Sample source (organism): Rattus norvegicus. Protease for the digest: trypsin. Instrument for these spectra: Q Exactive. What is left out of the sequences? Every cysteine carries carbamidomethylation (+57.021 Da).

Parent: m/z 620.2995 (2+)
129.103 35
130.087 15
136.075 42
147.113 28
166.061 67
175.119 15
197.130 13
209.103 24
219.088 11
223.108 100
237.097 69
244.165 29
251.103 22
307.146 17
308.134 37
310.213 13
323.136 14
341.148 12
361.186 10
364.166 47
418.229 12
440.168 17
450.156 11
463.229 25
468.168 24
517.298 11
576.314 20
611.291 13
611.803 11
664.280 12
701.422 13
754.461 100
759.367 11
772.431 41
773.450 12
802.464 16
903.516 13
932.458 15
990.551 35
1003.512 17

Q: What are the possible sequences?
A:
  [Formyl]-HAACPVLVGCK	0.90

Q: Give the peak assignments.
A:
129.103  y1-H2O
130.087  y1-NH3
147.113  y1
166.061  b1
197.130  int(PV)
209.103  a2
219.088  b2-H2O
237.097  b2
307.146  y2
308.134  b3
310.213  int(PVL)
364.166  y3
440.168  a4
450.156  b4-H2O
463.229  y4
468.168  b4
576.314  y5
611.291  parent-H2O 2+
664.280  b6
759.367  b7-H2O
772.431  y7
932.458  y8
1003.512  y9

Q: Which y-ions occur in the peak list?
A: y1, y2, y3, y4, y5, y7, y8 and y9.

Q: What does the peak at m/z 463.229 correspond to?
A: Peak at m/z 463.229, assigned y4: the last 4 residues (VGCK), charge 1+.